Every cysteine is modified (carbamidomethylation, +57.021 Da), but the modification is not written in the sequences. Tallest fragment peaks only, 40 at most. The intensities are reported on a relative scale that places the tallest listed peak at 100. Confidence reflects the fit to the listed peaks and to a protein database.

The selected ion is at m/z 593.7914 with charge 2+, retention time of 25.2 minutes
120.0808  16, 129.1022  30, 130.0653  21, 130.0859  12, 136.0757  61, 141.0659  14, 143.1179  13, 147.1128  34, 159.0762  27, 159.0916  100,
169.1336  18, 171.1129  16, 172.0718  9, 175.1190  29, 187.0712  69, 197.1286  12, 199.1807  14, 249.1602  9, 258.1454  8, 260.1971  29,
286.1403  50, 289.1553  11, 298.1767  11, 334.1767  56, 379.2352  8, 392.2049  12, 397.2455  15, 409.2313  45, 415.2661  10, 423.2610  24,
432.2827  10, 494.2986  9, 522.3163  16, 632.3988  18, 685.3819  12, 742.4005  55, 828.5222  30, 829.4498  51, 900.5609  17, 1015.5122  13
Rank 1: GNWSGYLPHR
Estimated confidence: 99%
Other possibilities: none in contention
Precursor error: +0.3 ppm
Explained intensity: 40%
Stretches of unproven order: G1-N2, W3-S4, P8-H9
Peak assignments: 136.0757 -> Imm-Y; 159.0916 -> Imm-W; 172.0718 -> b2; 175.1190 -> y1; 334.1767 -> internal GYL; 392.2049 -> y3-NH3; 409.2313 -> y3; 522.3163 -> y4; 685.3819 -> y5; 742.4005 -> y6; 1015.5122 -> y8

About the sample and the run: Protease: trypsin. These are HCD spectra acquired on Q Exactive HF.